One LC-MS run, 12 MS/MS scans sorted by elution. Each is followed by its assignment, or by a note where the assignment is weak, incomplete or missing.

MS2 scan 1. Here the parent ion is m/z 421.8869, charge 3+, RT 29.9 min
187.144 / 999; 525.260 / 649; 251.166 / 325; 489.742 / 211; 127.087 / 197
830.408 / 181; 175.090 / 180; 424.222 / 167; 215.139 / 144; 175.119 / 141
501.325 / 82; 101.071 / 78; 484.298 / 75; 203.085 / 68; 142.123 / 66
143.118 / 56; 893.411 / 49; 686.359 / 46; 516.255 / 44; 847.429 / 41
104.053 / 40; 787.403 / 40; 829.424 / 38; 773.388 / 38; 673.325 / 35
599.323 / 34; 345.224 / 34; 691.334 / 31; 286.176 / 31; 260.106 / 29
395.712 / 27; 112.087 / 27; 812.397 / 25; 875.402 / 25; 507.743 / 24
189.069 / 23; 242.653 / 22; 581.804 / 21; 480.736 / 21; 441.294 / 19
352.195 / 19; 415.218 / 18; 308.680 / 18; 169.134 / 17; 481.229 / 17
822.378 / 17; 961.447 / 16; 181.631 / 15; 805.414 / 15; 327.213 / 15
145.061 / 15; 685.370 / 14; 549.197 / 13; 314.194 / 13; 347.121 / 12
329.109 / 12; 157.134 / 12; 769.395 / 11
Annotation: no ion series assigned
Putative IDs: none found

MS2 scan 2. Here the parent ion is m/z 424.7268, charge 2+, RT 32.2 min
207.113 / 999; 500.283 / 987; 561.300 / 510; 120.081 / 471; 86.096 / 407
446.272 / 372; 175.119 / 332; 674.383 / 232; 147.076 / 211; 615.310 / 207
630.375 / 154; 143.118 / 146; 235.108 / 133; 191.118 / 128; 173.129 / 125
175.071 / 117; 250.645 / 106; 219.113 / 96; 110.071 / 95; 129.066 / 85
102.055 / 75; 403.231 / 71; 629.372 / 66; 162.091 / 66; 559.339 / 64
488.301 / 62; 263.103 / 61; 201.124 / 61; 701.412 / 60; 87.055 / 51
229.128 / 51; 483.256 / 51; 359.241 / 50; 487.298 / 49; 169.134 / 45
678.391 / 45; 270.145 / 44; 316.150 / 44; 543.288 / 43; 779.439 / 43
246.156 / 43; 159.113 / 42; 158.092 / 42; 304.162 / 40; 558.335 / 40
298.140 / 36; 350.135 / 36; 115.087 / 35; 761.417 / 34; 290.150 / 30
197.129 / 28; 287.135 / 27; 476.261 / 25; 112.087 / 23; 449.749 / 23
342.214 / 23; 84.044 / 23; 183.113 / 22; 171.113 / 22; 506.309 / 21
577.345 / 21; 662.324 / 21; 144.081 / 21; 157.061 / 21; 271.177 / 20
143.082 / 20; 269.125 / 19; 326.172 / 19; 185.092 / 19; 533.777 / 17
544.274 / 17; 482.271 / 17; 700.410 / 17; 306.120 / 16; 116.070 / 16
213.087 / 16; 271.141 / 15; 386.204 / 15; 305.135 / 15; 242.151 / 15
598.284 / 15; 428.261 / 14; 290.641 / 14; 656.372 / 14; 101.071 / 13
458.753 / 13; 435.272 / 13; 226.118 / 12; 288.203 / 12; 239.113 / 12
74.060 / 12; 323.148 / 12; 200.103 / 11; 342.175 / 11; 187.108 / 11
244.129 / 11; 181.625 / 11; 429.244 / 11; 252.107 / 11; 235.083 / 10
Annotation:
86.096 → imm L/I
112.087 → imm R-NH3
147.076 → a2+
157.061 → b2-H2O+
158.092 → y1-NH3+
175.071 → b2+
175.119 → y1+
229.128 → y2-NH3+
246.156 → y2+
270.145 → b3-H2O+
298.140 → internal SLD-H2O
316.150 → internal SLD
342.214 → y3-NH3+
359.241 → y3+
428.261 → y4-H2O+
429.244 → y4-NH3+
446.272 → y4+
543.288 → y5-H2O+
544.274 → y5-NH3+
561.300 → y5+
656.372 → y6-H2O+
674.383 → y6+
761.417 → y7+
Putative IDs:
1. SSLDSLAR 99%
Formula: C34H61N11O14; Error: -1.1 ppm; Matched intensity: 33%; Bonds covered: 7 of 7
Further peaks fit a co-eluting peptide: SFDPVER [z=2] - b2+ 235.108, y2+ 304.162, b3+ 350.135, y3+ 403.231, y4+ 500.283, y5+ 615.310

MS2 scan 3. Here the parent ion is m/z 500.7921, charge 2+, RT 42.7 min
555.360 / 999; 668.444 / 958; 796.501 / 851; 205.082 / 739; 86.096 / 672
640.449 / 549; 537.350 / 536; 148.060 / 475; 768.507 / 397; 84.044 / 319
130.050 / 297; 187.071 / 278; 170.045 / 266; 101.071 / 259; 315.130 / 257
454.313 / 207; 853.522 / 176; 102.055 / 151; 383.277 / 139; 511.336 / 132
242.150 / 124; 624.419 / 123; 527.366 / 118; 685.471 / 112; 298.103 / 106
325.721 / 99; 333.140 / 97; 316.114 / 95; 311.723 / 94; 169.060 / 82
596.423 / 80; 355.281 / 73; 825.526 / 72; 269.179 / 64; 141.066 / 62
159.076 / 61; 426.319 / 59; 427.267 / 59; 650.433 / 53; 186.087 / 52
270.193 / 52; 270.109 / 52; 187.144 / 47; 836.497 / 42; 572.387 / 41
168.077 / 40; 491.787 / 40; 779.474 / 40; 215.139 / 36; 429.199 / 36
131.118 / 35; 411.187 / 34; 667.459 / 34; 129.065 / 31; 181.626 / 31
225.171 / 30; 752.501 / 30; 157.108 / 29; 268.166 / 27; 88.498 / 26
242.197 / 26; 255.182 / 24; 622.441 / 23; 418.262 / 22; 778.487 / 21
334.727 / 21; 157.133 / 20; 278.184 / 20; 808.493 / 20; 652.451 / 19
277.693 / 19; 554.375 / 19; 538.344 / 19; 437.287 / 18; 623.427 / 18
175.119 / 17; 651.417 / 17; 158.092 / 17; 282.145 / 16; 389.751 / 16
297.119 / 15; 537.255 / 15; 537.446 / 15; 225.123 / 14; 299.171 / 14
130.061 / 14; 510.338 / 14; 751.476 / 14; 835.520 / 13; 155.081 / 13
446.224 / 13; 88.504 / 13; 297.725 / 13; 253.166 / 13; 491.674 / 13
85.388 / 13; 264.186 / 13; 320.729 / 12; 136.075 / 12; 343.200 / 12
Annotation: no ion series assigned
Putative IDs: unknown

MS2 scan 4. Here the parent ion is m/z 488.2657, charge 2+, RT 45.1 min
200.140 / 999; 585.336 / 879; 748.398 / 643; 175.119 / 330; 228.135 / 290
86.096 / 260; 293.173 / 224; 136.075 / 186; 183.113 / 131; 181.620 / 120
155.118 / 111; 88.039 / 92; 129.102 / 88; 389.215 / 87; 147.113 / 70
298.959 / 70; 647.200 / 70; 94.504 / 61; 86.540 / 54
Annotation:
86.096 → imm L/I
88.039 → imm D
136.075 → imm Y
175.119 → y1+
200.140 → a2+
228.135 → b2+
293.173 → y5++
389.215 → y3+
585.336 → y5+
748.398 → y6+
Putative IDs:
1. NIYPVVDR 70%

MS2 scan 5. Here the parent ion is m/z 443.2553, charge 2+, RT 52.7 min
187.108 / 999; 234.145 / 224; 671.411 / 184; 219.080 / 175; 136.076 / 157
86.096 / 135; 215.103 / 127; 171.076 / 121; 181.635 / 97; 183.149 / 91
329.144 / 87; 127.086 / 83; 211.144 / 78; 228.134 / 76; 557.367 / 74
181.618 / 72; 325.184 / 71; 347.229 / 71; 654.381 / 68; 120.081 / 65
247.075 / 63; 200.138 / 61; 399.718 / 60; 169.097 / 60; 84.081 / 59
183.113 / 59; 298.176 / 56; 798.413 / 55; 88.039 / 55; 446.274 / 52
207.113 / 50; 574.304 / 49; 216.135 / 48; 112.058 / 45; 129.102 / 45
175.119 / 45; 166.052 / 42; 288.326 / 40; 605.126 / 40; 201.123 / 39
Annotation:
84.081 → imm K-NH3
86.096 → imm L/I
88.039 → a1+
129.102 → y1-H2O+
183.113 → internal LS-H2O
183.149 → internal LP-CO
187.108 → a2+
200.138 → internal NL-CO
201.123 → internal LS
211.144 → internal LP
215.103 → b2+
216.135 → y2-H2O+
228.134 → internal NL
234.145 → y2+
298.176 → internal PLS
329.144 → b3+
347.229 → y3+
557.367 → y5+
654.381 → y6-NH3+
671.411 → y6+
Putative IDs:
1. DVNLPLSK 50%

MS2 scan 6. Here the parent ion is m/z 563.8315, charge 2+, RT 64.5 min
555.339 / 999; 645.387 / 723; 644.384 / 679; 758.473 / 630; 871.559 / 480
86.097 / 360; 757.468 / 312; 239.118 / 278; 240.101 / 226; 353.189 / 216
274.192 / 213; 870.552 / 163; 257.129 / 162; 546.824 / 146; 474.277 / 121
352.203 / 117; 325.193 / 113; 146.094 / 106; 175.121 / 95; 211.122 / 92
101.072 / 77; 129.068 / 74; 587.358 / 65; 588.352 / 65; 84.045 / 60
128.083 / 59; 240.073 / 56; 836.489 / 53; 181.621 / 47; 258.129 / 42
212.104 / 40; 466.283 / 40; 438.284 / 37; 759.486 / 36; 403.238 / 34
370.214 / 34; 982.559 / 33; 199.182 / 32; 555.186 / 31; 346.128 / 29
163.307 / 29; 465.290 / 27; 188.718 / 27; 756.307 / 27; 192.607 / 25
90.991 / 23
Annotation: no ion series assigned
Putative IDs: no confident match

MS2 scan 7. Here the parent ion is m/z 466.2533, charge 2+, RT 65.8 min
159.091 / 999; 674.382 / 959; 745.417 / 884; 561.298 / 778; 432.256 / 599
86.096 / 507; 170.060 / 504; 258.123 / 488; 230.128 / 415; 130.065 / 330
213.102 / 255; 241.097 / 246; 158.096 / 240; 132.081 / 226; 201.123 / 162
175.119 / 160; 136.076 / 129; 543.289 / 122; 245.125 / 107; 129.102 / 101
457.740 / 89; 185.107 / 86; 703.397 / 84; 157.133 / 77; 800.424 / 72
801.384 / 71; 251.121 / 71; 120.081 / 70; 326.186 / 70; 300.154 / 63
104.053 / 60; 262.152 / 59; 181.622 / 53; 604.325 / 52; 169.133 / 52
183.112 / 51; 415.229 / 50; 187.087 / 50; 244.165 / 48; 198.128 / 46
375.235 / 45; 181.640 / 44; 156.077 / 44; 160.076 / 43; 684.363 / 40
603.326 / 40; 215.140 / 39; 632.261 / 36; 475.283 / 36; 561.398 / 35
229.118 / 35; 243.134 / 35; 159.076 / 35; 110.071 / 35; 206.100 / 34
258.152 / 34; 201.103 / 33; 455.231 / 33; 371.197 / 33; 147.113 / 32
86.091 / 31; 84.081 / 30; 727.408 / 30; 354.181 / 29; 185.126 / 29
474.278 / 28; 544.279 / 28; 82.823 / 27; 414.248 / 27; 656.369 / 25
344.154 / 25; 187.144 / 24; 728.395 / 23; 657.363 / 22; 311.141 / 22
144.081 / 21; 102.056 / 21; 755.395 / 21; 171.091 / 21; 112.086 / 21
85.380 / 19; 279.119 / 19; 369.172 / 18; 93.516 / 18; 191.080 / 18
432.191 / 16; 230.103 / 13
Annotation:
86.096 → imm L/I
102.056 → imm E
112.086 → imm R-NH3
157.133 → internal AI-CO
159.091 → imm W
175.119 → y1+
183.112 → internal LS-H2O
185.126 → internal AI
201.123 → internal LS
215.140 → internal IE-CO
230.128 → a2+
243.134 → internal IE
245.125 → y2-NH3+
258.123 → b2+
262.152 → y2+
300.154 → internal IEG
375.235 → y3+
414.248 → y4-H2O+
415.229 → y4-NH3+
432.256 → y4+
457.740 → prec-NH3++
543.289 → y5-H2O+
561.298 → y5+
656.369 → y6-H2O+
674.382 → y6+
727.408 → y7-H2O+
728.395 → y7-NH3+
745.417 → y7+
Putative IDs:
1. WAIEGLSR 99%
Formula: C42H66N12O12; Error: -0.3 ppm; Matched intensity: 63%; Bonds covered: 7 of 7

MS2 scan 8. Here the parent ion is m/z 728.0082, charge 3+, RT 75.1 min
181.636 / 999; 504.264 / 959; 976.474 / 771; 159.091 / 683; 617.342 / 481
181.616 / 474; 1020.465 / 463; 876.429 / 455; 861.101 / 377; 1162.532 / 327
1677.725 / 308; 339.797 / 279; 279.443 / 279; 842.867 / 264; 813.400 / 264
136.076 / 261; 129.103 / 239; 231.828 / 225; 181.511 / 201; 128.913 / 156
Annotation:
136.076 → imm Y
159.091 → imm W
504.264 → y4+
617.342 → y5+
813.400 → b7+
876.429 → y8+
976.474 → b8+
1020.465 → y10+
1162.532 → b9+
Putative IDs:
1. KPIEEESYWGSGSDIPTMR 90%
Formula: C95H144N24O33S; Error: -0.9 ppm; Matched intensity: 55%; Bonds covered: 6 of 18

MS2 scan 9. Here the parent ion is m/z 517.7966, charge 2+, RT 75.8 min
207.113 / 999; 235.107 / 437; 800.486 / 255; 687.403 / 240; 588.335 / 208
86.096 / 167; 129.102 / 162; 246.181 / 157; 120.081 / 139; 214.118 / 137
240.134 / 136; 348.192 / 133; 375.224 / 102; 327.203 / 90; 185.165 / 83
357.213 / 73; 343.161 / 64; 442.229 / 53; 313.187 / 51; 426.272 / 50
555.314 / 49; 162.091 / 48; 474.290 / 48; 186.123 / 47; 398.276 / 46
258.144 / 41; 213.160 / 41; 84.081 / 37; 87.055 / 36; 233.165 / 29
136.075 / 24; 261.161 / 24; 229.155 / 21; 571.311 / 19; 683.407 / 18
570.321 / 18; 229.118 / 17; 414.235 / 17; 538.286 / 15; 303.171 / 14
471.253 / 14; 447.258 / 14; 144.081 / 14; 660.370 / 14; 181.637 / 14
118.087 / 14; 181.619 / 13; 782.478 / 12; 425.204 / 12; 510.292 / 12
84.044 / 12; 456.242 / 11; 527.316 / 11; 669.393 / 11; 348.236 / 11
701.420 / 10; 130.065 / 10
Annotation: no ion series assigned
Putative IDs: none found

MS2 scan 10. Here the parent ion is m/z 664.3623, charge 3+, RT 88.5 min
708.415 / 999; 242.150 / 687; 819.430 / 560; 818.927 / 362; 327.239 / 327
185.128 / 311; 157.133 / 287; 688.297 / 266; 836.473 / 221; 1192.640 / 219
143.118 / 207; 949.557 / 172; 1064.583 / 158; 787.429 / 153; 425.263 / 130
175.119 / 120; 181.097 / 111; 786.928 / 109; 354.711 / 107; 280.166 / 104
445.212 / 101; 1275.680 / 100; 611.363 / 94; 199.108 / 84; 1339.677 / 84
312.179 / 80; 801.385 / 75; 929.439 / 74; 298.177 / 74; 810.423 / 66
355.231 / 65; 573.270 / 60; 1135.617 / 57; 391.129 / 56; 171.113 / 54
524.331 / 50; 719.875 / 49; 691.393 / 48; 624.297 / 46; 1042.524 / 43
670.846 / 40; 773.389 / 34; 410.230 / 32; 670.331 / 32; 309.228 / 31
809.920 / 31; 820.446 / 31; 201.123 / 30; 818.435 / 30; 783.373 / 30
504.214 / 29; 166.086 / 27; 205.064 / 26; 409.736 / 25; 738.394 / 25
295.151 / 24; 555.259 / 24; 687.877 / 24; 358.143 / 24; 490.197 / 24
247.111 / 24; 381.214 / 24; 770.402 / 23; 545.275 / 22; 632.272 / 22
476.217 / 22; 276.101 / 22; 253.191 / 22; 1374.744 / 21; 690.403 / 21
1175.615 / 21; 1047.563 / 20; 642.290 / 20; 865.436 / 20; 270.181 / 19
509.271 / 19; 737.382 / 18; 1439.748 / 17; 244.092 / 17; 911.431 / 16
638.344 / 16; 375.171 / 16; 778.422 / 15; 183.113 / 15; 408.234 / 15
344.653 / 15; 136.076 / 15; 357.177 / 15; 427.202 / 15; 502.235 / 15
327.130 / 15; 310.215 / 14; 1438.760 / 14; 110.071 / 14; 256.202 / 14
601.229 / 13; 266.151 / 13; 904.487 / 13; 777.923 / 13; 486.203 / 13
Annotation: no ion series assigned
Putative IDs: no confident match

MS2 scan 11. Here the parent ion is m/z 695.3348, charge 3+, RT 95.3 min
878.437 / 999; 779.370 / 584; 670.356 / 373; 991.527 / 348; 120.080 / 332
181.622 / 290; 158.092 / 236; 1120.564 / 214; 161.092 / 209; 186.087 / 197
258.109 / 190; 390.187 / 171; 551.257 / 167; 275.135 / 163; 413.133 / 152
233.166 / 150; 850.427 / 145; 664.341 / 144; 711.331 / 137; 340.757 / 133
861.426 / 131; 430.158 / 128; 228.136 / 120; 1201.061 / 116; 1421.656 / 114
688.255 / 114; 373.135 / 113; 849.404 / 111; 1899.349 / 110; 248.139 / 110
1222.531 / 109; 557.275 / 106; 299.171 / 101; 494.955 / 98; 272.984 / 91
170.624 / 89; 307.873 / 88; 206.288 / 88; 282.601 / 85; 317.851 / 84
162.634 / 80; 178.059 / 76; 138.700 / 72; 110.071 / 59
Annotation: no ion series assigned
Putative IDs: unknown

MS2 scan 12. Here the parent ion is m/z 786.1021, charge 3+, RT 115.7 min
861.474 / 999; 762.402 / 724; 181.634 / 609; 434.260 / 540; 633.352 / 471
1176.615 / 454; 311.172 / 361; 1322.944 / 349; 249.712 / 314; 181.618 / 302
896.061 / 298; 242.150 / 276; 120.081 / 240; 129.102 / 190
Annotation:
129.102 → y1-H2O+
242.150 → b2+
311.172 → b3-H2O+
434.260 → y4+
633.352 → y6+
762.402 → y7+
861.474 → y8+
1176.615 → y11+
Putative IDs:
1. LQSVAAPLLSSLDSLVEAQTVSK 90%
Formula: C103H178N26O36; Error: -2.2 ppm; Matched intensity: 66%; Bonds covered: 6 of 22

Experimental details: The sample originates from Arabidopsis thaliana. Sample conditions: genotype: DCS3 overexpression (HA tag); treatment: immunoprecipitation bait DCS3 (HA tag). Peptides were produced with trypsin as the protease. MS2 spectra: HCD, acquired on Orbitrap Fusion.